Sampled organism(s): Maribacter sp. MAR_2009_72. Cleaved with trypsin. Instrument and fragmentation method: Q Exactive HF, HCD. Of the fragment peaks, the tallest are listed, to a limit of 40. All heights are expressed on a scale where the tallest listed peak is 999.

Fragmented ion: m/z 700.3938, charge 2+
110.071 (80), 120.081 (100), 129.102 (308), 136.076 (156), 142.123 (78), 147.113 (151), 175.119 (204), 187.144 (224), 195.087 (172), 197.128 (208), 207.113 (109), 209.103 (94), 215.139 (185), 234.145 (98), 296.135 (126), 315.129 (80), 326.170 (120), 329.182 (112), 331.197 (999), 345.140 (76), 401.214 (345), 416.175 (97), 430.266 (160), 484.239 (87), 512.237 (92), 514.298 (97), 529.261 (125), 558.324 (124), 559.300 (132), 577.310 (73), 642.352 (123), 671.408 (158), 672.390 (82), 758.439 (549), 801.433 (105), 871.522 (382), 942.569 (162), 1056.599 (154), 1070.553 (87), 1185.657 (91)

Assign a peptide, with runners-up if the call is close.
LTENALSIQVPSK (prob. 0.99)

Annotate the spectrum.
ion	m/z
y1	147.113
y2	234.145
y3	331.197
y4	430.266
y5	558.324
y6	671.408
y7	758.439
y8	871.522
y9	942.569
y10	1056.599
y11	1185.657
b2	215.139
b5	529.261
y1-H2O	129.102
b2-H2O	197.128
b3-H2O	326.170
b5-NH3	512.237
a2	187.144
internal-ENA	315.129
internal-SIQ	329.182
internal-TEN	345.140
internal-TENA	416.175

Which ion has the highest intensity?
You are looking at y3 at m/z 331.197, which corresponds to the last 3 residues (PSK), charge 1+.

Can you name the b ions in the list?
b2 and b5.